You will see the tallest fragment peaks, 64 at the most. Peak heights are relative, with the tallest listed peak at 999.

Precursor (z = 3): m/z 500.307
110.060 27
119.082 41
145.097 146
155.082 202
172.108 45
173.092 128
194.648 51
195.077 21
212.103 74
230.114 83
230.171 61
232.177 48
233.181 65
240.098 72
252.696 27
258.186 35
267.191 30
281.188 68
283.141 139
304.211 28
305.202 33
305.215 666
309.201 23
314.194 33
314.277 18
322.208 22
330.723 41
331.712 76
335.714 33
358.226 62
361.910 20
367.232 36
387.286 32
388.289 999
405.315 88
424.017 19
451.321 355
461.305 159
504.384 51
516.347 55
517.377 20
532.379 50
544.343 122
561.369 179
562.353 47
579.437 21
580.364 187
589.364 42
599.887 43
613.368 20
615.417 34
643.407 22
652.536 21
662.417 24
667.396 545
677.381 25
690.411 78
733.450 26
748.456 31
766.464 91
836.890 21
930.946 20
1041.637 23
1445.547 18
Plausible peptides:
1. ATQK(+304.21)VSEK(+304.21): confident, 99%
PTMs: a TMTpro tag on K4 and a TMTpro tag on K8
Intensity explained: 46%
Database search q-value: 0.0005
From protein: Endophilin-A1 (Sh3gl2, Q62420)
Species: Mus musculus
Measured neutral mass: 1497.899 Da
Order not shown by the fragments: A1-T2
Assigned peaks: 305.215 [intact tag] | 667.396 [y3] | 451.321 [y1] | 155.082 [b2-H2O] | 580.364 [y2] | 145.097 [a2] | 283.141 [b3-H2O] | 173.092 [b2] | 766.464 [y4] | 358.226 [b4-H2O++] | 562.353 [y2-H2O] | 599.887 [y5++] | 367.232 [b4++] | 748.456 [y4-H2O] | 733.450 [b4] | 662.417 [internal TQK(+304.21)]

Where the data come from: Taxonomy: Mus musculus. Conditions of this sample: strain: Ts65Dn x B6C3F1 offspring; material: cerebral cortex synaptic fraction; extract: Triton-insoluble synaptic fraction. Digestion was done with trypsin. MS instrument: Orbitrap Fusion.